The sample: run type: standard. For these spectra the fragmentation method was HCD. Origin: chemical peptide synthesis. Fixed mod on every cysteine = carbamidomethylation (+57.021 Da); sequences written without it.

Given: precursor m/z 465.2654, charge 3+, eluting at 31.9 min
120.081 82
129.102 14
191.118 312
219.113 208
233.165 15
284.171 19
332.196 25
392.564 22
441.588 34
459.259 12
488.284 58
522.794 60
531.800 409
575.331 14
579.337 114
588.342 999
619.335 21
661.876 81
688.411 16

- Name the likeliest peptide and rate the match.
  {"AFISSSLLYKHK": "secure"}

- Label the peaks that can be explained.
  588.342 -> y10++ | 531.800 -> y9++ | 191.118 -> a2 | 219.113 -> b2 | 579.337 -> y10-H2O++ | 120.081 -> F immonium | 661.876 -> y11++ | 522.794 -> y9-H2O++ | 488.284 -> y8++ | 441.588 -> y11+++ | 332.196 -> b3 | 392.564 -> y10+++ | 284.171 -> y2 | 688.411 -> y5 | 575.331 -> y4 | 129.102 -> y1-H2O | 459.259 -> precursor-H2O+++